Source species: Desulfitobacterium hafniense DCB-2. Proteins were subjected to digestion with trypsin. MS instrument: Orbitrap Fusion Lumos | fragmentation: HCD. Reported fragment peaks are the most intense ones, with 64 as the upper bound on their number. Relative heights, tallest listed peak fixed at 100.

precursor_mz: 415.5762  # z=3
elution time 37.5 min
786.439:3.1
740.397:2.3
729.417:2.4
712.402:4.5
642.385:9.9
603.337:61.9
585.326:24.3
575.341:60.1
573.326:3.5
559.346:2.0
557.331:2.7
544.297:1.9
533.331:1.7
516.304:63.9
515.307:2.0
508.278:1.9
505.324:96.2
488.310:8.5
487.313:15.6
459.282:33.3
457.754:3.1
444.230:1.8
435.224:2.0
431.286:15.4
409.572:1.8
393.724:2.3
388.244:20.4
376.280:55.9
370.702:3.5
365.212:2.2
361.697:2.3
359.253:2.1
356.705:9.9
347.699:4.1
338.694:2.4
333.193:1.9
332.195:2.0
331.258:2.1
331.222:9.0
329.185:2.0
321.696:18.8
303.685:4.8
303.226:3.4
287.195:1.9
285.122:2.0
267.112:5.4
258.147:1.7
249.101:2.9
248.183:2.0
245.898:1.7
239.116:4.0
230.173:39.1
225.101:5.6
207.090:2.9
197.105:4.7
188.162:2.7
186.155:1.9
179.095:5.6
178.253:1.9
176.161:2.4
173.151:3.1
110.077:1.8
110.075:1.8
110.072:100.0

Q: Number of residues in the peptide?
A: 8 amino acid residues.

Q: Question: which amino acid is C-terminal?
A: K, that is, lysine.

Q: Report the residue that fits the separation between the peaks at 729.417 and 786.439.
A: Delta = 57.022; match: glycine (G) (residue mass 57.021).

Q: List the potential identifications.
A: (tmt)-TGAGSHEK(tmt) (confidence 99%)

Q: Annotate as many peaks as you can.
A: 110.072 (Imm-H) | 505.324 (y(2)) | 516.304 (b(4)) | 603.337 (b(5)) | 575.341 (a(5)) | 376.280 (y(1)) | 230.173 (whole tag) | 459.282 (b(3)) | 585.326 (b(5)-H2O) | 388.244 (b(2)) | 321.696 (y(3)²⁺) | 487.313 (y(2)-H2O) | 431.286 (a(3)) | 642.385 (y(3)) | 331.222 (b(1)) | 488.310 (a(4)) | 225.101 (internal-SH) | 267.112 (internal-HE) | 197.105 (internal-SH-CO) | 712.402 (a(6)) | 239.116 (internal-HE-CO) | 370.702 (b(6)²⁺) | 303.226 (a(1)) | 786.439 (y(5)) | 457.754 (y(7)²⁺) | 207.090 (internal-SH-H2O) | 249.101 (internal-HE-H2O) | 729.417 (y(4)) | 361.697 (b(6)-H2O²⁺) | 740.397 (b(6)) | 393.724 (y(5)²⁺) | 365.212 (y(4)²⁺) | 359.253 (y(1)-NH3) | 435.224 (b(7)²⁺) | 409.572 (parent-H2O³⁺)

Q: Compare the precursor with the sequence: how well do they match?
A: By calculation the m/z is 415.5715, which means an error of +11.3 ppm.